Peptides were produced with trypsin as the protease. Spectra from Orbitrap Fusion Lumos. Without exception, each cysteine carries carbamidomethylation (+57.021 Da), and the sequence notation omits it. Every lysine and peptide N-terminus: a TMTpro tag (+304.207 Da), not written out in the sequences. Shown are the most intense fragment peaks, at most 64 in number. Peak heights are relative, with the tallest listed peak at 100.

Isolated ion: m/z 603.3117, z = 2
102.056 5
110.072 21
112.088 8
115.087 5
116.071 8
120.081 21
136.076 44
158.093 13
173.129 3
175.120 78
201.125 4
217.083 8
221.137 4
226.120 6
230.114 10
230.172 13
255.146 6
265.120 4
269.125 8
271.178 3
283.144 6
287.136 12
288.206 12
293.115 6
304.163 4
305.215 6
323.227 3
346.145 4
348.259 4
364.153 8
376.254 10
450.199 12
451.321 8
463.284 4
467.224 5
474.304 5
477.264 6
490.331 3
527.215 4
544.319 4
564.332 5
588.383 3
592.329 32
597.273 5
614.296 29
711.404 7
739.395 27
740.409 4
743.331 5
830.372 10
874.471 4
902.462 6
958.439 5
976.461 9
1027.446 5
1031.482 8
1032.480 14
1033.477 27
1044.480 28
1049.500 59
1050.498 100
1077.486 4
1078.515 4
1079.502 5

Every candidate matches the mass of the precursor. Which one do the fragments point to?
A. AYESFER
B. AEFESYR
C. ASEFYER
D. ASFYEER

Option C.

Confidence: firm
Peak assignments: {"175.120": "y1", "136.076": "imm. Y", "592.329": "b3", "614.296": "y4", "739.395": "b4", "120.081": "imm. F", "158.093": "y1-NH3", "287.136": "y2-NH3", "450.199": "y3-NH3", "376.254": "b1", "830.372": "y6", "112.088": "imm. R-NH3", "217.083": "internal SE", "364.153": "internal SEF", "711.404": "a4", "293.115": "internal YE", "305.215": "intact tag", "902.462": "b5", "743.331": "y5", "564.332": "a3", "102.056": "imm. E", "467.224": "y3", "597.273": "y4-NH3", "348.259": "a1", "463.284": "b2", "265.120": "internal YE-CO", "304.163": "y2", "527.215": "internal SEFY", "874.471": "a5"}